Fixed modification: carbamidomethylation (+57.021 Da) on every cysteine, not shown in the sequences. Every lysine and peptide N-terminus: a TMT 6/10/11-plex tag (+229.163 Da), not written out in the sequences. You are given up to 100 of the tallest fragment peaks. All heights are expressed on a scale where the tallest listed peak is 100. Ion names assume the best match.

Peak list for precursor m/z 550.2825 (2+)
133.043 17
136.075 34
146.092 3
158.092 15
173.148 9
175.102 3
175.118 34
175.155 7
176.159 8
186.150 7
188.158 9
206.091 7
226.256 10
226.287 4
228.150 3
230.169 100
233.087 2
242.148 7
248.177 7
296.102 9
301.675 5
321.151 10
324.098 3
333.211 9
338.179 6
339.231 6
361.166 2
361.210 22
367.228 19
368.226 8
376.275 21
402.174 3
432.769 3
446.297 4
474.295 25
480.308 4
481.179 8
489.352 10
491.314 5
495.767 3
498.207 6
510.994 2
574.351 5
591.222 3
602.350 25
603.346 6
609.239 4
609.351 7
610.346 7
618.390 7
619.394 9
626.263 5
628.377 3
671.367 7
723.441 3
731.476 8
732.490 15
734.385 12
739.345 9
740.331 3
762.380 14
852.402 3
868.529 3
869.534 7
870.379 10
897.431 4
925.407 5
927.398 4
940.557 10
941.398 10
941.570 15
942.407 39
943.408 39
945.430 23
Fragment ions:
230.17  tag ion
136.08  imm(Y)
175.12  y_1+
474.30  b_2+
361.21  b_1+
133.04  imm(C(cam))
158.09  y_1-NH3+
762.38  b_5+
734.39  a_5+
321.15  y_2-NH3+
739.35  y_6+
333.21  a_1+
338.18  y_2+
626.26  y_5+
446.30  a_2+
609.24  y_5-NH3+
Interpretation: MLCAGYR (prob. 0.40) or MICAGYR (prob. 0.40) or another sequence or form (prob. 0.20)
Mass alone cannot separate the I and L versions.
Measured neutral mass: 1098.550 Da

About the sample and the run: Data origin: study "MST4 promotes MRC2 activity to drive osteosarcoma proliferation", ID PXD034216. Species: Homo sapiens. Sample conditions: strain: SaOS-2; material: osteosarcoma cells; tmt mix: MST4 overexpression and empty vector control, three replicates each. Enzymatic digestion was performed using trypsin. Instrument and fragmentation method: Orbitrap Fusion, HCD.